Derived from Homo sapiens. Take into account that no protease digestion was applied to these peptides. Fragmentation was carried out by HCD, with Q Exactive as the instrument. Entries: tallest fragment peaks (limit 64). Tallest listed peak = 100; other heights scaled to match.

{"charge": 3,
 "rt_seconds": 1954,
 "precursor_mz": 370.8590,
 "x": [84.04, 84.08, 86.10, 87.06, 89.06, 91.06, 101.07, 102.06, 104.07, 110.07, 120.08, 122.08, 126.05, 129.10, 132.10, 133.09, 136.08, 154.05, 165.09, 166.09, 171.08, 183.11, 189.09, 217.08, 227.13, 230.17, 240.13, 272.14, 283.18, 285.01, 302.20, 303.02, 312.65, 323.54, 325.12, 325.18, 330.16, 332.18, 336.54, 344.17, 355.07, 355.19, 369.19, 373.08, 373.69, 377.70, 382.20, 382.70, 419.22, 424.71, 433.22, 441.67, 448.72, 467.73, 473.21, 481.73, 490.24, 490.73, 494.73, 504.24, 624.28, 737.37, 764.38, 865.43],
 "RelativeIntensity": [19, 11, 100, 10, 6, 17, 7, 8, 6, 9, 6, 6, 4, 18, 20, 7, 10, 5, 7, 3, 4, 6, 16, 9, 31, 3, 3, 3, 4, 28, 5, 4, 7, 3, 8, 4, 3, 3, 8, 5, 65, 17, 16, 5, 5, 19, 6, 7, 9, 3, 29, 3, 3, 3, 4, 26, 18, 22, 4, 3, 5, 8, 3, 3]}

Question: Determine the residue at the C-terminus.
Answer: L/I, that is, leucine or isoleucine.

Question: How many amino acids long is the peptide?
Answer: Residues: 9.

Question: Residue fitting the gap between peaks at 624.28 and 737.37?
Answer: The interval measures 113.09 and matches leucine or isoleucine (L/I), residue mass 113.08.

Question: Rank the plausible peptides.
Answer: SEHRNLQNL, high

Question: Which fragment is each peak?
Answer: 84.04 Imm-E-H2O, 86.10 Imm-L/I, 87.06 Imm-N, 101.07 Imm-Q, 102.06 Imm-E, 110.07 Imm-H, 132.10 y1, 189.09 a2, 217.08 b2, 312.65 b5++, 369.19 b6++, 424.71 b7-NH3++, 433.22 b7++, 481.73 b8-NH3++, 490.24 b8++, 624.28 b5, 737.37 b6, 865.43 b7

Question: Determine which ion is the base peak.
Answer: Identity of m/z 86.10: Imm-L/I - the immonium ion of leucine or isoleucine.

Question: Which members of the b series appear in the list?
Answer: b2, b5, b6, b7 and b8.

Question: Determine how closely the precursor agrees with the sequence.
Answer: Theory gives m/z 370.8599; the error is then -2.3 ppm.

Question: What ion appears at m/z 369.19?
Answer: What appears at m/z 369.19 is b6++, namely the first 6 residues (SEHRNL), charge 2+.